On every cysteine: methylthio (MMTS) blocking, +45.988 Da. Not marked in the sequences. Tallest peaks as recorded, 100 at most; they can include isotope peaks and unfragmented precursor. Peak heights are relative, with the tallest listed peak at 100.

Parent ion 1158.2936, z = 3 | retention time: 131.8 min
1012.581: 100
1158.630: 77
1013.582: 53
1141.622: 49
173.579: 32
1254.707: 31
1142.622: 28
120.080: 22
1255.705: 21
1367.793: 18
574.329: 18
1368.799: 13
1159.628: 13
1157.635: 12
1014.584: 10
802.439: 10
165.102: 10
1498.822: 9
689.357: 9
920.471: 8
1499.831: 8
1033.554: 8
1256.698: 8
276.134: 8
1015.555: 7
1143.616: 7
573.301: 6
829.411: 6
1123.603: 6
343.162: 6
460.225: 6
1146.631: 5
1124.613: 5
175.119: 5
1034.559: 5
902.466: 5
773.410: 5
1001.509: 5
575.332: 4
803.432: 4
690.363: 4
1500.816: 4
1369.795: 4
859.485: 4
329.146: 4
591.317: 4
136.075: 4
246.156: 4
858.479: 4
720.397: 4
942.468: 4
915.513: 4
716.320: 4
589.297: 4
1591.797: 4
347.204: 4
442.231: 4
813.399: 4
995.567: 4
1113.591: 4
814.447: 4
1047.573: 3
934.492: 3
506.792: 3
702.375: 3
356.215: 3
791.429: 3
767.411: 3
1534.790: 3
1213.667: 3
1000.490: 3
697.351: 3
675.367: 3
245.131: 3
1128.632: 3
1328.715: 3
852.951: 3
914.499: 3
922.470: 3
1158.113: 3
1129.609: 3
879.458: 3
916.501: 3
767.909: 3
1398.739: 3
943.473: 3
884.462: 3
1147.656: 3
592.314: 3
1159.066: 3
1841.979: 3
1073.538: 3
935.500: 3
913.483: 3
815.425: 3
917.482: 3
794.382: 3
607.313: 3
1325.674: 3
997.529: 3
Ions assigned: y9 (1012.58); y9 13C (1013.58); y10 (1141.62); y11 (1254.71); y10 13C (1142.62); immonium F (120.08); y11 13C (1255.71); y12 (1367.79); y5 (574.33); y12 13C (1368.80); y9 13C2 (1014.58); y7 (802.44); y3-H2O++ (165.10); y13 (1498.82); y6 (689.36); b9 (920.47); y13 13C (1499.83); b10 (1033.55); y11 13C2 (1256.70); b10-H2O (1015.56); y10 13C2 (1143.62); y10-H2O (1123.60); int NDL (343.16); b11 (1146.63); y10-H2O 13C (1124.61); y1 (175.12); b10 13C (1034.56); b9-H2O (902.47); b8-H2O (773.41); y5 13C (575.33); y6 13C (690.36); y12 13C2 (1369.80); int VND (329.15); y2 (246.16); b7 (720.40); y8 (915.51); b6-H2O (589.30); y3 (347.20); b5-H2O (442.23); y9++ (506.79); b7-H2O (702.38); int ELL (356.22); b8 (791.43); int LM (245.13); b11-H2O (1128.63); b6 (607.31)
Candidate: VTSTAFLAELLSSNVVNDLMLLEPLLDNLTAR [99%]
Molecular formula: C154H258N38O50S
Calculated mass: 3471.8535 Da
Matched intensity: 64%
Bonds covered: 18 of 31
Source protein: Maestro heat-like repeat-containing protein family member 1 (Mroh1, E0CZ22)
Residues: 1339-1370
Organism: Mus musculus

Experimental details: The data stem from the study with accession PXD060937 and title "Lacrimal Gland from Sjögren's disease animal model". The biological source of the sample is Mus musculus. Experimental condition: material: lacrimal gland; strain: NOR/LtJ (NOD-derived); health: Sjögren's disease model (dry eye); time: 38 weeks of age; extract: urea lysate, S-Trap tryptic digest. Protein cleavage by trypsin. Fragment spectra were generated by HCD and measured on Orbitrap Fusion ETD.